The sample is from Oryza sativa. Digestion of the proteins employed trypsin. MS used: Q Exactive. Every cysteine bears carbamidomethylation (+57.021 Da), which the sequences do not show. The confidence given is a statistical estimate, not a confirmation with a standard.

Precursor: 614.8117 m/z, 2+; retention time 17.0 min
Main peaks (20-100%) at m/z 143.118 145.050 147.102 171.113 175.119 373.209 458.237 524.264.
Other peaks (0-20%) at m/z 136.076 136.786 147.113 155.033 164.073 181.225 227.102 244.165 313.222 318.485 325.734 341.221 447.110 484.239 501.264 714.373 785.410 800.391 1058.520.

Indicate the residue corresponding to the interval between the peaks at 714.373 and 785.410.
The two peaks differ by 71.037; this matches alanine (A), residue mass 71.037.

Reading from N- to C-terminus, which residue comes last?
That is lysine (K).

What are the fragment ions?
y1 +K (147.113), y3 +PE (373.209), y4 +Q (501.264), y6 +NV (714.373), y7 +A (785.410), y10 +DSA (1058.520), b2 +AV (171.113), y4-NH3 (484.239), a2 (143.118), int(PE) (227.102)

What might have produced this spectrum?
{"AVDSAANVQPEK": 0.99}

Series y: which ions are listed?
y1, y3, y4, y6, y7 and y10.

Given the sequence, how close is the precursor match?
Calculated m/z 614.8120 implies an error of -0.6 ppm.

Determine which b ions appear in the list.
b2.